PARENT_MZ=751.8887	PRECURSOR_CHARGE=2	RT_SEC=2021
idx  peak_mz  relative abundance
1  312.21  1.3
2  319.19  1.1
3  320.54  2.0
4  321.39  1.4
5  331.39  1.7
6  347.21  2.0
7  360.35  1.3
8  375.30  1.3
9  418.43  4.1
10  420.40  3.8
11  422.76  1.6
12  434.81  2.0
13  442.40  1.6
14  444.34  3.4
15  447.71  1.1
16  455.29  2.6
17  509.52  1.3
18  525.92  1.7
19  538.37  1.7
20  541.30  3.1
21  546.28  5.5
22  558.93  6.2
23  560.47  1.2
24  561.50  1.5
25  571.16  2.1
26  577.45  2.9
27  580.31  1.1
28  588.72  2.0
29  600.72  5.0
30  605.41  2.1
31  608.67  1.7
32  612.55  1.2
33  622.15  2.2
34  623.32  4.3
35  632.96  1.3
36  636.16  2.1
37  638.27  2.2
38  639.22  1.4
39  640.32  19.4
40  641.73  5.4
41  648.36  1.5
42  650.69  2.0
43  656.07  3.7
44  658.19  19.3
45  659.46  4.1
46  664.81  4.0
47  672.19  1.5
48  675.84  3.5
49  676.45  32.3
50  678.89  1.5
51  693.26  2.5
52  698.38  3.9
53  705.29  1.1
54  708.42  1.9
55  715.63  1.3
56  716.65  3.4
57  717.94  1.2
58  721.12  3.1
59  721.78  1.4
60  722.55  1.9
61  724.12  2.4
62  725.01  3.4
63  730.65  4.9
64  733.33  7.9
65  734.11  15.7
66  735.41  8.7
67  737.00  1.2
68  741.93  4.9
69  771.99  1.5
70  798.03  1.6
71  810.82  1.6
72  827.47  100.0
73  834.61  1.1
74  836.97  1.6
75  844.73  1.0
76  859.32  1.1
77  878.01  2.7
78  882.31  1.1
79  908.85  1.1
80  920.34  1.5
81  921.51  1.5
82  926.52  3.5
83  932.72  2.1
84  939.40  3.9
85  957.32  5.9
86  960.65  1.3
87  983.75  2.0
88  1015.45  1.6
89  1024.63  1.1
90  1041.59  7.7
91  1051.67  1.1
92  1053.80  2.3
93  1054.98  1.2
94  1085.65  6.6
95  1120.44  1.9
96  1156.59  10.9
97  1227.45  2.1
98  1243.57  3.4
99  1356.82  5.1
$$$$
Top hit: SSTADDVPAIQSAIK (99%)
Modifications: none | Formula: C63H107N17O25 | Theoretical neutral mass: 1501.7624 Da | Mass error: +0.3 ppm | Share of listed intensity explained: 51% | Source protein: Endo-xylogalacturonan hydrolase A like protein (BN1708_016733, A0A0G4MZM0) | Protein positions: 47-61 | Species: Verticillium longisporum | Order not fixed by the main ion series: S1-A4, S12-A13
Matched peaks: y4+ at 418.43 | y5+ at 546.28 | y6+ at 659.46 | y7+ at 730.65 | y8+ at 827.47 | y9+ at 926.52 | y10+ at 1041.59 | y11+ at 1156.59 | b7+ at 676.45 | b10+ at 957.32 | b11+ at 1085.65 | b13+ at 1243.57 | b14+ at 1356.82 | b5-H2O+ at 444.34 | b7-H2O+ at 658.19 | b10-H2O+ at 939.40

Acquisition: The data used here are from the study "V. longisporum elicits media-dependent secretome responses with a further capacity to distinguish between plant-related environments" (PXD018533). This one is from Verticillium longisporum. Conditions of this sample: strain: Vl43; material: culture supernatant (exoproteome); medium: simulated xylem medium; time: 4 days in test medium after 4 days pre-culture. The peptides result from digestion with trypsin. Acquisition details: instrument LTQ Orbitrap Velos, fragmentation CID. MS2 resolution: low (0.5 m/z tolerance).